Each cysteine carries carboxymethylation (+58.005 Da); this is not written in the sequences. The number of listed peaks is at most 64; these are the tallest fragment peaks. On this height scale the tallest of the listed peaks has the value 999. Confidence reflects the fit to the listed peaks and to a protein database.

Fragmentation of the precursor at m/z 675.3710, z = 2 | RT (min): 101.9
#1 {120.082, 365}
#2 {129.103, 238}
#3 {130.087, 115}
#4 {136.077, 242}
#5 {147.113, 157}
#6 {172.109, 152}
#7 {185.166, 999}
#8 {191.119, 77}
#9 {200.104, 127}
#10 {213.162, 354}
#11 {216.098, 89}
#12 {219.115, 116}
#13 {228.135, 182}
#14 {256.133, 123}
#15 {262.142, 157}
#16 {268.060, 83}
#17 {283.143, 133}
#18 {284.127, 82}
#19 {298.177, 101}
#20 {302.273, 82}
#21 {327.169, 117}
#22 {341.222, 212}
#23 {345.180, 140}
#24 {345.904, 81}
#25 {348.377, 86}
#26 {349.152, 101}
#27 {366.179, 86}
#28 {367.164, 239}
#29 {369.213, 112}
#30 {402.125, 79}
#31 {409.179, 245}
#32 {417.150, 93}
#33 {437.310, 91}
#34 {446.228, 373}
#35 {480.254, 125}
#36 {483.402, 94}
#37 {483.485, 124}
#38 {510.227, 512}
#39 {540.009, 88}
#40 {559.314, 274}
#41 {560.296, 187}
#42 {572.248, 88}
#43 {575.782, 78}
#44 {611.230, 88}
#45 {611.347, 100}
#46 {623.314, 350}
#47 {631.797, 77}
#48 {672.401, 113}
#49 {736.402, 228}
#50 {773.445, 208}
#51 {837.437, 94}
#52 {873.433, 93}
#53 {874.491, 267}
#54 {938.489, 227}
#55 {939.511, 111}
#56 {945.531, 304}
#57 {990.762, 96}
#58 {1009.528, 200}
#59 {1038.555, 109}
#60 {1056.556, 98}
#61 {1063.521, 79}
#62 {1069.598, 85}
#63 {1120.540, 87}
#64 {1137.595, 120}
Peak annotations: 129.103 y1-H2O, 130.087 y1-NH3, 147.113 y1, 185.166 a2, 213.162 b2, 262.142 y2, 341.222 b3, 345.180 y3-CH4SO, 409.179 y3, 446.228 y4-CH4SO, 510.227 y4, 559.314 y5-CH4SO, 560.296 y10-H2O++, 623.314 y5, 672.401 y6-CH4SO, 736.402 y6, 773.445 y7-CH4SO, 837.437 y7, 874.491 y8-CH4SO, 938.489 y8, 945.531 y9-CH4SO, 1009.528 y9, 1137.595 y10
Likeliest peptide: IVQATTLLTM[+15.9949]DK
Confidence: 0.99
Modifications: oxidation on M10; Molecular formula: C58H104N14O20S; Calculated monoisotopic mass: 1348.7272 Da; Matched intensity: 57%; Bond coverage: 10 of 11; Protein: Afadin (AFDN, P55196); Position in protein: 846-857; Species: Homo sapiens; Residues the ladder does not order: I1-V2

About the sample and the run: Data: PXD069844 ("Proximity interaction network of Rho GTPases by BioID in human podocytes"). Source organism: Homo sapiens. Cleavage enzyme: trypsin. Instrument of acquisition: Orbitrap Fusion.